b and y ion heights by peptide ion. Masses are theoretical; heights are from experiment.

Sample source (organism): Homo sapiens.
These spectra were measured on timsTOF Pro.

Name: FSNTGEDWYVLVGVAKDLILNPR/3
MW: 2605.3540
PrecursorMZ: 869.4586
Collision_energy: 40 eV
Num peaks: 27
235.108 100 b2
349.151 70 b3
386.215 41 y3
450.198 48 b4
484.798 80 y8++
499.299 53 y4
598.362 78 y11++
612.383 41 y5
636.262 52 b6
647.896 70 y12++
704.438 41 y13++
725.467 43 y6
753.972 52 y14++
835.504 37 y15++
840.494 43 y7
928.543 67 y16++
968.589 53 y8
986.057 69 y17++
1039.626 25 y9
1050.578 90 y18++
1079.089 49 y19++
1129.613 50 y20++
1138.694 8 y10
1186.634 16 y21++
1195.716 57 y11
1230.150 51 y22++
1294.784 21 y12

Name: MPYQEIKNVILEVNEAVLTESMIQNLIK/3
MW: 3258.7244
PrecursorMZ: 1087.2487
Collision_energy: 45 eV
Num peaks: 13
260.197 22 y2
487.324 94 y4
615.382 54 y5
728.466 8 y6
779.421 100 b13++
859.507 56 y7
890.444 28 b7
936.482 80 b16++
946.539 61 y8
986.016 77 b17++
1075.582 59 y9
1093.082 60 b19++
1103.555 55 b9

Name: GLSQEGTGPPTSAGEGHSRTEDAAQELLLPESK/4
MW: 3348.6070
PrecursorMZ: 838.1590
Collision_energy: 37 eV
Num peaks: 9
460.240 42 y4
573.324 66 y5
686.408 46 y6
799.492 46 y7
928.535 21 y8
962.492 100 y17++
1084.035 42 y20++
1262.120 52 y24++
1494.221 8 b30++